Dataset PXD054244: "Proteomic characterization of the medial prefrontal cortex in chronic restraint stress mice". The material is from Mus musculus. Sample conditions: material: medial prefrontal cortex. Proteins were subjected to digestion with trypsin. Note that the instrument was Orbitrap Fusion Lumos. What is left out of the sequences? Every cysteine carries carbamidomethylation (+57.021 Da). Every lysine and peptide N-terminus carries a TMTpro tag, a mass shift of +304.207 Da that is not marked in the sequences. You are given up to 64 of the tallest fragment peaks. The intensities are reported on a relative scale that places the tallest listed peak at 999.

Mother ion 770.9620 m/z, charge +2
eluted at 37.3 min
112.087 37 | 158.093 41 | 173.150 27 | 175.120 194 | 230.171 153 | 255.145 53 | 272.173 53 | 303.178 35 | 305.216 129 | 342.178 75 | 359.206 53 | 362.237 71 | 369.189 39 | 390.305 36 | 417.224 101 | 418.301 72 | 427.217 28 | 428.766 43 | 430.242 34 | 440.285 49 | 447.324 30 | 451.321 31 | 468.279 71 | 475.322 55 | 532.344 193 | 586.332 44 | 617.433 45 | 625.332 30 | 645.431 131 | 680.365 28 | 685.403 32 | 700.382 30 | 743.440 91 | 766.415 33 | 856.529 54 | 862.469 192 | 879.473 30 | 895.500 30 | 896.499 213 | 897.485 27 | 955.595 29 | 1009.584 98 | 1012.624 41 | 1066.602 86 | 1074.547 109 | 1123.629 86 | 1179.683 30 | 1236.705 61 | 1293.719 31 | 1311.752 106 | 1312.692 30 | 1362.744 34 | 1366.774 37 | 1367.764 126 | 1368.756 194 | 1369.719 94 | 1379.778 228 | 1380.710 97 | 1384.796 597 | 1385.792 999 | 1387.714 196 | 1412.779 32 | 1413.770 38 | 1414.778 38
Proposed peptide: GLGPNLVGVAPSR
Confidence: 95%
Mods: only the fixed ones | Elemental formula: C62[13C]7H118N18[15N]2O19 | Error: +2.4 ppm | Explained intensity: 24% | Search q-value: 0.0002 | Residues whose order the peaks leave open: P4-N5, P11-S12
Fragment ions:
175.120,y1
532.344,b3
305.216,whole tag
1009.584,y10
743.440,b5
1066.602,y11
342.178,y3-NH3
362.237,b1
475.322,b2
856.529,b6
359.206,y3
586.332,y6
158.093,y1-NH3
1012.624,b8
112.087,imm R-NH3
430.242,y4
685.403,y7
447.324,a2
1179.683,y12
895.500,y9-NH3
955.595,b7